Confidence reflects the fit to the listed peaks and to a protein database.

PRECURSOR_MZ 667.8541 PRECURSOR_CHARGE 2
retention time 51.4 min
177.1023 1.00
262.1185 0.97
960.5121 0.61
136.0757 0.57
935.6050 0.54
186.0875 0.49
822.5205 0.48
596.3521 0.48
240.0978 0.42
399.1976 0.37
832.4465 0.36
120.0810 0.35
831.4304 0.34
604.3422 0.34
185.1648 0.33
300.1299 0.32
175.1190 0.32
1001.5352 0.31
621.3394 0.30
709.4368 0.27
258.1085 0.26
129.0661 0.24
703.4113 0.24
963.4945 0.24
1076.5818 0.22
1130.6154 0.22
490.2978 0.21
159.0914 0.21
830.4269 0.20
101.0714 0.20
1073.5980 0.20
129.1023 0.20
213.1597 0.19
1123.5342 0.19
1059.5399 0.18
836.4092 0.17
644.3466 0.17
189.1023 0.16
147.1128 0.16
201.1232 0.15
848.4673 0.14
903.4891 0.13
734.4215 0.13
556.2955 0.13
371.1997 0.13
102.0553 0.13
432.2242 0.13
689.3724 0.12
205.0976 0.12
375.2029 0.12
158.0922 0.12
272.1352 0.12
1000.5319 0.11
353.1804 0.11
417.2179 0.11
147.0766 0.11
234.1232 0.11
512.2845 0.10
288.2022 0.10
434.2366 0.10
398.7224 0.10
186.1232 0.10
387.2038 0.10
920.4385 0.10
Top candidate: [Carbamidomethyl]-FGLGAEVGISTAR
Probability correct: 0.90
Not ruled out: none
Mods: carbamidomethylation on the N-terminus
Molecular formula: C58H95N17O19
Monoisotopic mass: 1333.6990 Da
Precursor error: -4.0 ppm
Bond coverage: 9 of 12
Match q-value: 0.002
Organism: Psylliodes chrysocephalus
Observed mass: 1333.694 Da
Peak labels: 175.1190 y1, 434.2366 y4, 604.3422 y6, 703.4113 y7, 832.4465 y8, 903.4891 y9, 960.5121 y10, 1073.5980 y11, 1130.6154 y12, 205.0976 b1, 262.1185 b2, 375.2029 b3, 432.2242 b4, 158.0922 y1-NH3, 177.1023 a1, 234.1232 a2, 240.0978 internal GAE-H2O, 258.1085 internal GAE, 102.0553 imm(E), 120.0810 imm(F)

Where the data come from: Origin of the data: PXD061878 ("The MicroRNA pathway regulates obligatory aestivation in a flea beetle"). Biological source: Psylliodes chrysocephalus. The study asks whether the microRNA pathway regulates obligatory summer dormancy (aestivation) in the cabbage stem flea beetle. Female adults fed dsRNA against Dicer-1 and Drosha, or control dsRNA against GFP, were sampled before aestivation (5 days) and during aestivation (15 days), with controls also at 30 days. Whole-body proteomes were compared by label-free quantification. Conditions of this sample: material: whole body, adult females (pool of 4). The proteins were cleaved with trypsin. These are HCD spectra acquired on Q Exactive.